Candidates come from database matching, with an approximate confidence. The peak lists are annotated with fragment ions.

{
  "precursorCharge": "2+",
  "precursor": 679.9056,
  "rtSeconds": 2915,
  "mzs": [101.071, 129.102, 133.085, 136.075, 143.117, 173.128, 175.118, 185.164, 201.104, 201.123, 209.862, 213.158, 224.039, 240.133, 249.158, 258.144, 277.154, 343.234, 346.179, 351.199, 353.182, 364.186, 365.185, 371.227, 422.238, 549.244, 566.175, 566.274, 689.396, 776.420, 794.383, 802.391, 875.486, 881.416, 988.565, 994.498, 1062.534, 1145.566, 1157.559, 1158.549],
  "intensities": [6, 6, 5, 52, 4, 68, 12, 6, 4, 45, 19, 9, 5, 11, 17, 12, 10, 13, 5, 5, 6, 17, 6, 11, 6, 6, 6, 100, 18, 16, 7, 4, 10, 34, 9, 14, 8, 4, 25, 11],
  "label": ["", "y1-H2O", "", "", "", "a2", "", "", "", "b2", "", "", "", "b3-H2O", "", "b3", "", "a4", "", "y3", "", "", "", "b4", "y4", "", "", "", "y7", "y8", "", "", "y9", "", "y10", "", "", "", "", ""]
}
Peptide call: ISGILVSPGIAFGK, 99%
Chemical formula: C64H107N15O17
Monoisotopic mass: 1357.7969 Da
Precursor mass error: -0.2 ppm
Matched intensity: 36%
Cleavages seen: 8 of 13
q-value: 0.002
Order taken from the database: I1-S2, P8-I10, F12-K14
Another precursor seems to contribute: TVYLSLDPYMR (2+), giving y1 175.12, b3 364.19, y4 566.27, y6 794.38, y7 881.42, y8 994.50, y9 1157.56

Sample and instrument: Digest: trypsin. Data acquired on Q Exactive HF.